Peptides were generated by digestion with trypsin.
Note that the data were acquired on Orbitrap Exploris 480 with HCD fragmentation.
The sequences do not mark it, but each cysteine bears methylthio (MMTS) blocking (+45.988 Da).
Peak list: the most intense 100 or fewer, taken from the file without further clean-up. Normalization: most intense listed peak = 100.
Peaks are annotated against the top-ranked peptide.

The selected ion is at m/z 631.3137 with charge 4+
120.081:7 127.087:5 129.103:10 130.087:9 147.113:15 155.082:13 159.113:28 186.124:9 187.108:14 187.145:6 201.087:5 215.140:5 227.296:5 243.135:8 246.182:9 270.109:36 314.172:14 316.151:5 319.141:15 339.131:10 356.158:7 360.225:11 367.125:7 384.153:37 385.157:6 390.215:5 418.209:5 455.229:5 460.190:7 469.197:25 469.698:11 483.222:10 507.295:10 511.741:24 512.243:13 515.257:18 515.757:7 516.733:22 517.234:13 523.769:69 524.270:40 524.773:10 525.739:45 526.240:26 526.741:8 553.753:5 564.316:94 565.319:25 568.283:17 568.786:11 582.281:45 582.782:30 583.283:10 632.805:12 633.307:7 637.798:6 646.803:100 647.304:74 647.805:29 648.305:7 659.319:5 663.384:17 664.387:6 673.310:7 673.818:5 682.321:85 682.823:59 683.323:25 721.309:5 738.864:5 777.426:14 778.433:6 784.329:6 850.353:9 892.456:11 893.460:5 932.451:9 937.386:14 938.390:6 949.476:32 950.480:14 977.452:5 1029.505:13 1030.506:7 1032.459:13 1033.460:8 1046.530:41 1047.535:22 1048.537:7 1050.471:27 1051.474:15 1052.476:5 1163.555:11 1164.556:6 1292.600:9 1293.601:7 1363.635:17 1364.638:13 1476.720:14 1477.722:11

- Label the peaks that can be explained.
  120.081  imm. F
127.087  int(PG-CO)
129.103  y1-H2O
130.087  y1-NH3
147.113  y1
155.082  int(PG)
159.113  a2
187.108  b2
201.087  int(EA)
215.140  int(LE-CO)
243.135  int(LE)
246.182  y2
270.109  int(PGD)
314.172  int(LEA)
316.151  b3
319.141  int(GFN)
360.225  y3
384.153  int(PGDN)
385.157  int(PGDN) isotope
418.209  int(NVGF)
460.190  b8-H2O++
469.197  b8++
469.698  b8++ isotope
483.222  int(PGDNV)
507.295  y4
515.257  y10-NH3++
515.757  y10-NH3++ isotope
516.733  b9-H2O++
517.234  b9-H2O++ isotope
523.769  y10++
524.270  y10++ isotope
524.773  y10++ 2nd isotope
525.739  b9++
526.240  b9++ isotope
526.741  b9++ 2nd isotope
564.316  y5
565.319  y5 isotope
582.281  b10++
582.782  b10++ isotope
583.283  b10++ 2nd isotope
637.798  b11-H2O++
646.803  b11++
647.304  b11++ isotope
647.805  b11++ 2nd isotope
648.305  b11++ 3rd isotope
663.384  y6
664.387  y6 isotope
673.310  b12-H2O++
673.818  b12-H2O++ isotope
682.321  b12++
682.823  b12++ isotope
683.323  b12++ 2nd isotope
721.309  b6
738.864  b13++
777.426  y7
778.433  y7 isotope
850.353  b7
892.456  y8
893.460  y8 isotope
932.451  y9-NH3
937.386  b8
938.390  b8 isotope
949.476  y9
950.480  y9 isotope
1029.505  y10-NH3
1030.506  y10-NH3 isotope
1032.459  b9-H2O
1033.460  b9-H2O isotope
1046.530  y10
1047.535  y10 isotope
1048.537  y10 2nd isotope
1050.471  b9
1051.474  b9 isotope
1052.476  b9 2nd isotope
1163.555  b10
1164.556  b10 isotope
1292.600  b11
1293.601  b11 isotope
1363.635  b12
1364.638  b12 isotope
1476.720  b13
1477.722  b13 isotope

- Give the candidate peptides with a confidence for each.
  #1 SVEMHHESLLEALPGDNVGFNVK	near certain